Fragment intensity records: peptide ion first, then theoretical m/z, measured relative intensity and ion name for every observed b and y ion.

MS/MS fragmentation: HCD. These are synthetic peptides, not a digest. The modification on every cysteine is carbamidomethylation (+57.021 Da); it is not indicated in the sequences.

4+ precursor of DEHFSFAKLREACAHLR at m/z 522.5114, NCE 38
mass = 175.119; abundance = 42; label = y1,
mass = 213.135; abundance = 17; label = y3(2+),
mass = 245.077; abundance = 6; label = b2,
mass = 248.653; abundance = 4; label = y4(2+),
mass = 286.141; abundance = 4; label = y7(3+),
mass = 288.203; abundance = 36; label = y2,
mass = 328.668; abundance = 3; label = y5(2+),
mass = 382.136; abundance = 48; label = b3,
mass = 418.568; abundance = 10; label = y10(3+),
mass = 425.262; abundance = 38; label = y3,
mass = 442.247; abundance = 7; label = y11(3+),
mass = 477.905; abundance = 3; label = b12(3+),
mass = 491.270; abundance = 19; label = y12(3+),
mass = 496.299; abundance = 19; label = y4,
mass = 506.759; abundance = 13; label = y8(2+),
mass = 520.281; abundance = 34; label = y13(3+),
mass = 529.204; abundance = 12; label = b4,
mass = 563.301; abundance = 74; label = y9(2+),
mass = 569.303; abundance = 31; label = y14(3+),
mass = 614.990; abundance = 21; label = y15(3+),
mass = 616.236; abundance = 14; label = b5,
mass = 627.348; abundance = 78; label = y10(2+),
mass = 656.330; abundance = 9; label = y5,
mass = 662.867; abundance = 100; label = y11(2+),
mass = 727.367; abundance = 7; label = y6,
mass = 736.401; abundance = 41; label = y12(2+),
mass = 763.305; abundance = 3; label = b6,
mass = 779.917; abundance = 69; label = y13(2+),
mass = 853.451; abundance = 22; label = y14(2+),
mass = 856.409; abundance = 6; label = y7

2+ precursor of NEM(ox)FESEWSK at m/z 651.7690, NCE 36
mass = 147.113; abundance = 39; label = y1,
mass = 234.145; abundance = 92; label = y2,
mass = 244.093; abundance = 57; label = b2,
mass = 391.128; abundance = 38; label = b3,
mass = 420.224; abundance = 92; label = y3,
mass = 538.197; abundance = 2; label = b4,
mass = 549.267; abundance = 22; label = y4,
mass = 636.299; abundance = 100; label = y5,
mass = 765.341; abundance = 67; label = y6,
mass = 912.410; abundance = 88; label = y7,
mass = 1059.445; abundance = 17; label = y8

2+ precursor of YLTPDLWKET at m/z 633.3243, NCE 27
mass = 120.066; abundance = 5; label = y1,
mass = 249.108; abundance = 3; label = y2,
mass = 277.155; abundance = 76; label = b2,
mass = 377.203; abundance = 15; label = y3,
mass = 378.202; abundance = 38; label = b3,
mass = 444.727; abundance = 25; label = y7(2+),
mass = 495.251; abundance = 37; label = y8(2+),
mass = 563.282; abundance = 10; label = y4,
mass = 573.795; abundance = 1; label = b9(2+),
mass = 676.366; abundance = 7; label = y5,
mass = 703.366; abundance = 2; label = b6,
mass = 791.393; abundance = 7; label = y6,
mass = 888.446; abundance = 100; label = y7,
mass = 889.445; abundance = 28; label = b7,
mass = 989.494; abundance = 63; label = y8,
mass = 1102.578; abundance = 5; label = y9,
mass = 1146.583; abundance = 3; label = b9

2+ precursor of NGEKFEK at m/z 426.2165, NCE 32
mass = 147.113; abundance = 65; label = y1,
mass = 172.072; abundance = 17; label = b2,
mass = 276.155; abundance = 21; label = y2,
mass = 301.114; abundance = 14; label = b3,
mass = 369.195; abundance = 67; label = y6(2+),
mass = 423.224; abundance = 50; label = y3,
mass = 551.319; abundance = 36; label = y4,
mass = 576.278; abundance = 6; label = b5,
mass = 680.361; abundance = 18; label = y5,
mass = 705.320; abundance = 14; label = b6,
mass = 737.383; abundance = 100; label = y6

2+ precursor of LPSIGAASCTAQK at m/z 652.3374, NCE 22
mass = 147.113; abundance = 6; label = y1,
mass = 211.144; abundance = 11; label = b2,
mass = 275.171; abundance = 4; label = y2,
mass = 298.176; abundance = 17; label = b3,
mass = 346.208; abundance = 3; label = y3,
mass = 411.260; abundance = 17; label = b4,
mass = 447.256; abundance = 1; label = y4,
mass = 468.282; abundance = 6; label = b5,
mass = 503.753; abundance = 1; label = y10(2+),
mass = 539.319; abundance = 9; label = b6,
mass = 547.269; abundance = 9; label = y11(2+),
mass = 595.795; abundance = 100; label = y12(2+),
mass = 607.287; abundance = 6; label = y5,
mass = 610.356; abundance = 8; label = b7,
mass = 694.319; abundance = 16; label = y6,
mass = 765.356; abundance = 21; label = y7,
mass = 836.393; abundance = 14; label = y8,
mass = 893.415; abundance = 63; label = y9,
mass = 1006.499; abundance = 14; label = y10,
mass = 1029.503; abundance = 3; label = b11,
mass = 1093.531; abundance = 30; label = y11,
mass = 1157.562; abundance = 6; label = b12,
mass = 1190.583; abundance = 3; label = y12

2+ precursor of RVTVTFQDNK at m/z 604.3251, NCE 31
mass = 147.113; abundance = 42; label = y1,
mass = 256.177; abundance = 3; label = b2,
mass = 261.156; abundance = 100; label = y2,
mass = 352.708; abundance = 2; label = b6(2+),
mass = 357.224; abundance = 6; label = b3,
mass = 376.183; abundance = 26; label = y3,
mass = 456.293; abundance = 23; label = b4,
mass = 474.251; abundance = 3; label = b8(2+),
mass = 504.241; abundance = 8; label = y4,
mass = 557.341; abundance = 38; label = b5,
mass = 651.310; abundance = 8; label = y5,
mass = 704.409; abundance = 38; label = b6,
mass = 752.357; abundance = 7; label = y6,
mass = 832.468; abundance = 37; label = b7,
mass = 947.495; abundance = 90; label = b8,
mass = 952.473; abundance = 3; label = y8,
mass = 1051.542; abundance = 3; label = y9,
mass = 1061.537; abundance = 19; label = b9

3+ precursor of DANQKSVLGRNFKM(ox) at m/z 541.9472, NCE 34
mass = 166.053; abundance = 100; label = y1,
mass = 187.071; abundance = 33; label = b2,
mass = 294.148; abundance = 10; label = y2,
mass = 301.114; abundance = 18; label = b3,
mass = 429.173; abundance = 13; label = b4,
mass = 441.237; abundance = 18; label = y7(2+),
mass = 490.771; abundance = 10; label = y8(2+),
mass = 534.287; abundance = 49; label = y9(2+),
mass = 535.291; abundance = 8; label = b10(2+),
mass = 592.313; abundance = 10; label = b11(2+),
mass = 598.334; abundance = 74; label = y10(2+),
mass = 662.364; abundance = 26; label = y11(2+),
mass = 665.847; abundance = 18; label = b12(2+),
mass = 711.361; abundance = 13; label = y5,
mass = 719.385; abundance = 31; label = y12(2+),
mass = 729.894; abundance = 44; label = b13(2+),
mass = 743.368; abundance = 13; label = b7,
mass = 768.382; abundance = 18; label = y6,
mass = 881.466; abundance = 23; label = y7,
mass = 980.535; abundance = 5; label = y8,
mass = 1067.567; abundance = 10; label = y9

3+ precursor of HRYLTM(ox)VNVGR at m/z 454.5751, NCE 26
mass = 147.587; abundance = 3; label = b2(2+),
mass = 175.119; abundance = 6; label = y1,
mass = 223.130; abundance = 2; label = y4(2+),
mass = 229.119; abundance = 3; label = b3(2+),
mass = 232.140; abundance = 19; label = y2,
mass = 272.664; abundance = 5; label = y5(2+),
mass = 285.661; abundance = 16; label = b4(2+),
mass = 294.167; abundance = 7; label = b2,
mass = 331.209; abundance = 27; label = y3,
mass = 336.185; abundance = 31; label = b5(2+),
mass = 346.181; abundance = 8; label = y6(2+),
mass = 396.705; abundance = 6; label = y7(2+),
mass = 409.703; abundance = 85; label = b6(2+),
mass = 445.252; abundance = 100; label = y4,
mass = 457.231; abundance = 4; label = b3,
mass = 459.237; abundance = 21; label = b7(2+),
mass = 516.258; abundance = 15; label = b8(2+),
mass = 534.779; abundance = 1; label = y9(2+),
mass = 544.320; abundance = 38; label = y5,
mass = 565.792; abundance = 3; label = b9(2+),
mass = 570.315; abundance = 8; label = b4,
mass = 594.303; abundance = 1; label = b10(2+),
mass = 612.830; abundance = 10; label = y10(2+),
mass = 671.362; abundance = 7; label = b5,
mass = 691.356; abundance = 8; label = y6,
mass = 792.403; abundance = 3; label = y7,
mass = 818.398; abundance = 7; label = b6,
mass = 917.466; abundance = 1; label = b7

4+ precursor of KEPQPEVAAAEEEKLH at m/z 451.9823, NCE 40
mass = 156.077; abundance = 100; label = y1,
mass = 199.132; abundance = 2; label = y3(2+),
mass = 258.145; abundance = 21; label = b2,
mass = 269.161; abundance = 23; label = y2,
mass = 355.198; abundance = 19; label = b3,
mass = 392.695; abundance = 5; label = y6(2+),
mass = 397.256; abundance = 13; label = y3,
mass = 428.214; abundance = 17; label = y7(2+),
mass = 463.733; abundance = 12; label = y8(2+),
mass = 483.256; abundance = 66; label = b4,
mass = 499.251; abundance = 8; label = y9(2+),
mass = 526.298; abundance = 13; label = y4,
mass = 580.309; abundance = 2; label = b5,
mass = 655.341; abundance = 21; label = y5,
mass = 709.352; abundance = 8; label = b6,
mass = 784.384; abundance = 17; label = y6,
mass = 855.421; abundance = 16; label = y7,
mass = 926.458; abundance = 8; label = y8,
mass = 997.495; abundance = 5; label = y9

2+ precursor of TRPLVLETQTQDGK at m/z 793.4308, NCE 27
mass = 147.113; abundance = 9; label = y1,
mass = 204.134; abundance = 89; label = y2,
mass = 258.156; abundance = 43; label = b2,
mass = 319.161; abundance = 33; label = y3,
mass = 548.267; abundance = 22; label = y5,
mass = 567.361; abundance = 29; label = b5,
mass = 676.326; abundance = 11; label = y6,
mass = 680.445; abundance = 26; label = b6,
mass = 777.374; abundance = 33; label = y7,
mass = 809.488; abundance = 37; label = b7,
mass = 906.416; abundance = 20; label = y8,
mass = 910.536; abundance = 15; label = b8,
mass = 1019.500; abundance = 19; label = y9,
mass = 1038.594; abundance = 31; label = b9,
mass = 1118.569; abundance = 12; label = y10,
mass = 1139.642; abundance = 25; label = b10,
mass = 1267.700; abundance = 30; label = b11,
mass = 1328.706; abundance = 61; label = y12,
mass = 1382.727; abundance = 100; label = b12,
mass = 1439.749; abundance = 30; label = b13

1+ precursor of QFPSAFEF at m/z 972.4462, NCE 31
mass = 276.134; abundance = 34; label = b2,
mass = 295.129; abundance = 10; label = y2,
mass = 373.187; abundance = 8; label = b3,
mass = 442.197; abundance = 16; label = y3,
mass = 513.234; abundance = 7; label = y4,
mass = 531.256; abundance = 11; label = b5,
mass = 678.325; abundance = 6; label = b6,
mass = 697.319; abundance = 100; label = y6

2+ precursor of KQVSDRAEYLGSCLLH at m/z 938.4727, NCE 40
mass = 156.077; abundance = 100; label = y1,
mass = 257.161; abundance = 2; label = b2,
mass = 269.161; abundance = 17; label = y2,
mass = 356.229; abundance = 3; label = b3,
mass = 382.245; abundance = 2; label = y3,
mass = 457.738; abundance = 2; label = b8(2+),
mass = 539.270; abundance = 3; label = b9(2+),
mass = 558.288; abundance = 2; label = b5,
mass = 595.812; abundance = 4; label = b10(2+),
mass = 624.323; abundance = 3; label = b11(2+),
mass = 667.839; abundance = 3; label = b12(2+),
mass = 714.389; abundance = 3; label = b6,
mass = 747.854; abundance = 2; label = b13(2+),
mass = 914.469; abundance = 6; label = b8,
mass = 1077.532; abundance = 3; label = b9,
mass = 1190.616; abundance = 2; label = b10,
mass = 1247.638; abundance = 2; label = b11,
mass = 1334.670; abundance = 2; label = b12

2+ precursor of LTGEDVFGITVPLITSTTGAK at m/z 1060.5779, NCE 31
mass = 147.113; abundance = 2; label = y1,
mass = 215.139; abundance = 11; label = b2,
mass = 272.160; abundance = 3; label = b3,
mass = 275.171; abundance = 3; label = y3,
mass = 376.219; abundance = 7; label = y4,
mass = 477.267; abundance = 8; label = y5,
mass = 516.230; abundance = 15; label = b5,
mass = 564.299; abundance = 13; label = y6,
mass = 615.298; abundance = 12; label = b6,
mass = 665.346; abundance = 25; label = y7,
mass = 762.367; abundance = 5; label = b7,
mass = 778.430; abundance = 12; label = y8,
mass = 819.388; abundance = 7; label = b8,
mass = 860.480; abundance = 2; label = y17(2+),
mass = 891.515; abundance = 2; label = y9,
mass = 932.472; abundance = 4; label = b9,
mass = 953.512; abundance = 1; label = y19(2+),
mass = 988.567; abundance = 100; label = y10,
mass = 1087.636; abundance = 17; label = y11,
mass = 1188.683; abundance = 50; label = y12,
mass = 1301.767; abundance = 9; label = y13,
mass = 1358.789; abundance = 35; label = y14,
mass = 1505.857; abundance = 25; label = y15,
mass = 1604.926; abundance = 2; label = y16,
mass = 1719.953; abundance = 2; label = y17

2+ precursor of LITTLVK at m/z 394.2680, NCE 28
mass = 147.113; abundance = 8; label = y1,
mass = 227.175; abundance = 14; label = b2,
mass = 246.181; abundance = 12; label = y2,
mass = 359.265; abundance = 6; label = y3,
mass = 429.271; abundance = 2; label = b4,
mass = 460.313; abundance = 6; label = y4,
mass = 561.361; abundance = 100; label = y5,
mass = 674.445; abundance = 23; label = y6